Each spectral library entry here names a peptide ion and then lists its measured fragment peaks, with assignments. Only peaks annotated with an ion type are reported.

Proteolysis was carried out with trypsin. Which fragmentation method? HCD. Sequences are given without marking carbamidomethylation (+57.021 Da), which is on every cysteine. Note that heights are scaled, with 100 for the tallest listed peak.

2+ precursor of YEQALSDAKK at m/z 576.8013
129.102[100] <y1-H2O>,130.086[13] <y1-NH3>,136.076[62] <Y immonium>,147.113[24] <y1>,173.128[24] <internal LS-CO>,200.140[3] <internal AK>,201.123[5] <internal LS>,265.118[54] <a2>,275.208[8] <y2>,293.113[28] <b2>
346.246[9] <y3>,421.172[11] <b3>,421.741[14] <y8-H2O++>,422.232[19] <y8-NH3++>,430.747[3] <y8++>,461.276[3] <y4>,486.263[10] <y9-H2O++>,492.210[5] <b4>,495.266[8] <y9++>,548.306[20] <y5>
661.391[21] <y6>,732.426[33] <y7>,842.478[8] <y8-H2O>,843.455[24] <y8-NH3>,860.491[30] <y8>,989.521[11] <y9>
Chance of being right: 99%

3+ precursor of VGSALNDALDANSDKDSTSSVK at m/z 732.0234
129.102[33] <a2>,130.086[11] <y1-NH3>,131.081[12] <internal SA-CO>,147.112[26] <y1>,157.097[28] <b2>,157.134[9] <internal AL-CO>,159.077[20] <internal SA>,185.130[8] <internal AL>,187.072[7] <internal DA>,198.088[16] <internal GSA-H2O>
216.098[14] <internal GSA>,226.118[24] <b3-H2O>,228.135[18] <internal LN>,230.076[11] <internal ND>,244.128[42] <b3>,246.181[6] <y2>,287.172[7] <a4>,297.155[27] <b4-H2O>,301.114[21] <internal NDA>,315.165[13] <b4>
329.181[17] <internal GSAL>,343.163[7] <internal LND>,410.243[8] <b5-H2O>,414.200[11] <internal ALND>,608.325[16] <y6>,619.797[21] <y12++>,677.307[23] <y13++>,723.354[23] <y7>,733.853[22] <y14++>,769.369[39] <y15++>
818.378[7] <y16-NH3++>,826.882[43] <y16++>,851.440[11] <y8>,874.899[6] <y17-H2O++>,875.399[22] <y17-NH3++>,883.904[100] <y17++>,940.445[52] <y18++>,966.470[8] <y9>,975.972[19] <y19++>,1019.479[23] <y20++>
1039.490[9] <y21-NH3++>,1047.991[40] <y21++>,1053.506[14] <y10>,1167.553[13] <y11>,1220.562[7] <y12-H2O>,1238.593[20] <y12>,1336.595[7] <y13-NH3>,1353.618[21] <y13>,1466.697[8] <y14>
Chance of being right: 99%